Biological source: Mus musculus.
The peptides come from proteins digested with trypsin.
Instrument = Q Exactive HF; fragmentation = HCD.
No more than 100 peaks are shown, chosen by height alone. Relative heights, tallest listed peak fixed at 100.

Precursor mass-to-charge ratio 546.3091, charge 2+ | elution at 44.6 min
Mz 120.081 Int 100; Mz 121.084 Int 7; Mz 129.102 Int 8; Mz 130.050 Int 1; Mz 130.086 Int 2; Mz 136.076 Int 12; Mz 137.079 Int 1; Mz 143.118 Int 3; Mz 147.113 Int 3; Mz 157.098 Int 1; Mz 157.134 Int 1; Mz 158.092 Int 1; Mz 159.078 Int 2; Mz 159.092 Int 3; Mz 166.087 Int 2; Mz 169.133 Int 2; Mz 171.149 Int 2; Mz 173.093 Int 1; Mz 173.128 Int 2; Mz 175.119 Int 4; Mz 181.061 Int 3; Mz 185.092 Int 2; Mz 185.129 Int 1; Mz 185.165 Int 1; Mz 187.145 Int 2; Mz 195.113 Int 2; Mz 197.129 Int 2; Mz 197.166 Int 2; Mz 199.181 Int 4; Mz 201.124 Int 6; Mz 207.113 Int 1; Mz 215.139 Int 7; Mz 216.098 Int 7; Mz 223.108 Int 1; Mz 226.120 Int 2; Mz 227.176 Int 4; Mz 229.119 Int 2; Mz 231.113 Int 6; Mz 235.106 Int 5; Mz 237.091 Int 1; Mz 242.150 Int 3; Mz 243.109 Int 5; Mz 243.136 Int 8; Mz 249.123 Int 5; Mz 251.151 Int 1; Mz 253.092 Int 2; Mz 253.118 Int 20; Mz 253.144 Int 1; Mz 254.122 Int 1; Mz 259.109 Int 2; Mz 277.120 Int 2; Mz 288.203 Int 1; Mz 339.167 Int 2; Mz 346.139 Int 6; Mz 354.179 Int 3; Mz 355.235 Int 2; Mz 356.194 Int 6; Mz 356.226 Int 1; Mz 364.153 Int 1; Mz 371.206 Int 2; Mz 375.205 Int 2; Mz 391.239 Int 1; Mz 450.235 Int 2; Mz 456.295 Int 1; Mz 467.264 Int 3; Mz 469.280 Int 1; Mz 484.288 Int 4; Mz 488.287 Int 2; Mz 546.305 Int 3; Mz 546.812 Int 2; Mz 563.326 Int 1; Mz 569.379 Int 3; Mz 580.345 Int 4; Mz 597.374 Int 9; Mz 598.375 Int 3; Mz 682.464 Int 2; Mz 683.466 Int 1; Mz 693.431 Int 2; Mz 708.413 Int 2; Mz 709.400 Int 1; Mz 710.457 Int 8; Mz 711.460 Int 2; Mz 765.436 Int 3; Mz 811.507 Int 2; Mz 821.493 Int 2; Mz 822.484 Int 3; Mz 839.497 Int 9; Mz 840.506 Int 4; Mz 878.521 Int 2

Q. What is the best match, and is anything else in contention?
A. KNQLLLEFS (prob. 0.99)

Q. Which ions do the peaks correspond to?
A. immonium F = 120.081, immonium F M+1 = 121.084, LL-CO internal = 199.181, LE-CO internal = 215.139, b2-NH3 = 226.120, LL internal = 227.176, y2-H2O = 235.106, QL internal = 242.150, NQ internal = 243.109, LE internal = 243.136, EF-CO internal = 249.123, y2 = 253.118, y2 M+1 = 254.122, EF-H2O internal = 259.109, EF internal = 277.120, b3-NH3 = 354.179, QLL internal = 355.235, NQL internal = 356.194, y3-H2O = 364.153, b3 = 371.206, a4 = 456.295, b4-NH3 = 467.264, NQLL internal = 469.280, b4 = 484.288, a5 = 569.379, b5-NH3 = 580.345, b5 = 597.374, b5 M+1 = 598.375, a6 = 682.464, b6-NH3 = 693.431, b6 = 710.457, b6 M+1 = 711.460, a7 = 811.507, b7-H2O = 821.493, b7 = 839.497, b7 M+1 = 840.506